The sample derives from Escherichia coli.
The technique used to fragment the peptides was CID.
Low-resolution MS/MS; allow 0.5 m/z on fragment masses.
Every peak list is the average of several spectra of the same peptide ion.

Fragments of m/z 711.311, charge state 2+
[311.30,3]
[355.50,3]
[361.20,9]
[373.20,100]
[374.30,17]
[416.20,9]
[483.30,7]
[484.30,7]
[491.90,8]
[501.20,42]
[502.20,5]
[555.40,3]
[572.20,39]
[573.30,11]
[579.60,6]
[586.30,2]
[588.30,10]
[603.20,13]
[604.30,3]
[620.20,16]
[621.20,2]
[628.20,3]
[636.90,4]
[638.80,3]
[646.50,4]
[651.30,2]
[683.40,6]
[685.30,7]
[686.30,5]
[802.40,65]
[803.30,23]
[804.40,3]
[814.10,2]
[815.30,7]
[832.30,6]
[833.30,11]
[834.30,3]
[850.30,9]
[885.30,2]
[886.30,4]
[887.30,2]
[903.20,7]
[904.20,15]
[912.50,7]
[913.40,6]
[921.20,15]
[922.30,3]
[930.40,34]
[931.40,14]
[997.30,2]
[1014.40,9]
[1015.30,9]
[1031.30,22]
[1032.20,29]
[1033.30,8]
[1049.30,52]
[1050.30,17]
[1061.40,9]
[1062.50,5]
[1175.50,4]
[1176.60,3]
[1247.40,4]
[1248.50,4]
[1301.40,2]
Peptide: MDNMQTEAQPTR
P(correct): 0.99
Calculated mass: 1420.6075 Da
Explained intensity: 77%
Bond coverage: 8 of 11
Source protein: HTH-type transcriptional regulator UidR (uidR, P0ACT6)
Location: 2-13
Order not fixed by the main ion series: M1-D2, T6-E7, P10-T11
Fragment ions: 361.20 [b3], 373.20 [y3], 374.30 [y3 13C], 483.30 [y4-H2O], 501.20 [y4], 502.20 [y4 13C], 572.20 [y5], 573.30 [y5 13C], 588.30 [y10²⁺], 603.20 [b5-NH3], 604.30 [b5-NH3 13C], 620.20 [b5], 621.20 [b5 13C], 802.40 [y7], 803.30 [y7 13C], 832.30 [b7-H2O], 833.30 [b7-NH3], 834.30 [b7-NH3 13C], 850.30 [b7], 903.20 [b8-H2O], 904.20 [b8-NH3], 921.20 [b8], 922.30 [b8 13C], 930.40 [y8], 931.40 [y8 13C], 1031.30 [b9-H2O], 1049.30 [b9], 1050.30 [b9 13C], 1061.40 [y9], 1062.50 [y9 13C], 1175.50 [y10], 1176.60 [y10 13C], 1247.40 [b11]